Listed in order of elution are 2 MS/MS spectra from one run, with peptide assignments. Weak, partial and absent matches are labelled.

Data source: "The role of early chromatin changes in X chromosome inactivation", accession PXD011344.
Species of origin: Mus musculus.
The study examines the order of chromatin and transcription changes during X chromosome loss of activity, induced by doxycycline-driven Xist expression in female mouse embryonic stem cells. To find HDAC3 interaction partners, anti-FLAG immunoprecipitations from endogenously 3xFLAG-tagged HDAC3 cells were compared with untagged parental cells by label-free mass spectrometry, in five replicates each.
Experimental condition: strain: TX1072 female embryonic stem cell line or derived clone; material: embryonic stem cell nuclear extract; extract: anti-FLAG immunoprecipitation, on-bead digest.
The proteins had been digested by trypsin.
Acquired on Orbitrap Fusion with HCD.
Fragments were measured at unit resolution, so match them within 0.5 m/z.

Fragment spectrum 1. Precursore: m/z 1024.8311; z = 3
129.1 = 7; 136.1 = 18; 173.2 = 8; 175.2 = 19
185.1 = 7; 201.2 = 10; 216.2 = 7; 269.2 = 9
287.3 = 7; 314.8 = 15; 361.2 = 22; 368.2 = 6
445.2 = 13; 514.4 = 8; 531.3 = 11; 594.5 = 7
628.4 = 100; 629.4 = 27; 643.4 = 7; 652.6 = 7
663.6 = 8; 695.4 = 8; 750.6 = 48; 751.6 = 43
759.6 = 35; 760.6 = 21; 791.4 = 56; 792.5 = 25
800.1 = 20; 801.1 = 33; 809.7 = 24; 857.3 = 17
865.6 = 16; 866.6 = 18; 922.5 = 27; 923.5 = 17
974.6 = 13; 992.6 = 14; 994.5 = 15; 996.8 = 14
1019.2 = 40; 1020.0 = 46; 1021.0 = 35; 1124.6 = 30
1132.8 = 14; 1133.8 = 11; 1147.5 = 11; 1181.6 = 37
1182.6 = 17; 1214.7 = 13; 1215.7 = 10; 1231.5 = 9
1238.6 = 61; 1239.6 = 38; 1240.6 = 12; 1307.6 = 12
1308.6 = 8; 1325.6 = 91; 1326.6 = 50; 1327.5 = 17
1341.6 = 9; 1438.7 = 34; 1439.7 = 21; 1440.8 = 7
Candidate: CDIDIRKDLYAN(+0.98)NVLSGGTTMYPGIADR, weak, 50% / CDIDIRKDLYANN(+0.98)VLSGGTTMYPGIADR, very weak, 35%
Peaks accounted for (best match): immonium Y (136.1), y1 (175.2), b2-H2O (201.2), y6 2+ (314.8), y3 (361.2), y5 (531.3), y6 (628.4), y6 isotope (629.4), y13 2+ (663.6), y7 (791.4), y7 isotope (792.5), b15-H2O 2+ (865.6), y8 (922.5), y8 isotope (923.5), precursor-H2O 3+ (1019.2), y10 (1124.6), b21-H2O 2+ (1132.8), y11 (1181.6), y11 isotope (1182.6), y12 (1238.6), y12 isotope (1239.6), y13-H2O (1307.6), y13 (1325.6), y13 isotope (1326.6), y14 (1438.7), y14 isotope (1439.7)

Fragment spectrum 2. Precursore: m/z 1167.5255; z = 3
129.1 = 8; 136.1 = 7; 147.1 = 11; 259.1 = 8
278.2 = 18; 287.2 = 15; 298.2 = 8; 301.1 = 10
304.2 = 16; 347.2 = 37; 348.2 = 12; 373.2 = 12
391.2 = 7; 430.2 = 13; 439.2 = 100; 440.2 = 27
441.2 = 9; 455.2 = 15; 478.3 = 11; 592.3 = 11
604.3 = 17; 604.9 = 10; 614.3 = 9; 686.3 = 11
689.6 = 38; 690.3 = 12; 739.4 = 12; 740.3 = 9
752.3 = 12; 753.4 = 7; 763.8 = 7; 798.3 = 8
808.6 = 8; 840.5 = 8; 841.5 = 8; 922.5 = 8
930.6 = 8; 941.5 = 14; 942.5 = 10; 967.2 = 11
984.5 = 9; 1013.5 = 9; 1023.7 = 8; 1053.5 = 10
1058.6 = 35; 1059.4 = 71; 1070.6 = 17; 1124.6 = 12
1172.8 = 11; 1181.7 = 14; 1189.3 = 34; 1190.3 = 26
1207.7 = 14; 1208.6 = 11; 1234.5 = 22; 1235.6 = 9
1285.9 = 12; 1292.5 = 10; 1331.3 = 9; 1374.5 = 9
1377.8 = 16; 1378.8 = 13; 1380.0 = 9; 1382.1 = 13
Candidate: FRCPEALFQPS(+79.97)FLGMESCGIHETTFNSIMK, weak, 55% / FRCPEALFQPSFLGMES(+79.97)CGIHETTFNSIMK, very weak, 10%
Peaks accounted for (best match): y1-H2O (129.1), y1 (147.1), y2 (278.2), b2-NH3 (287.2), b2 (304.2), y3-H2O (373.2), y3 (391.2), y4 (478.3), y5 (592.3), y10 2+ or y16-H2O 3+ (604.3), b6-H2O (686.3), y12 2+ (689.6), y6 (739.4), b12 2+ (752.3), y7 (840.5), y8 (941.5), y8 isotope (942.5), b18-H3PO4 2+ (1013.5), y9-NH3 or b18-H2O 2+ (1053.5), y9 (1070.6), y10 (1207.7), y10 isotope (1208.6), b23 2+ (1331.3), y12 (1377.8), y12 isotope (1378.8), b24 2+ (1382.1)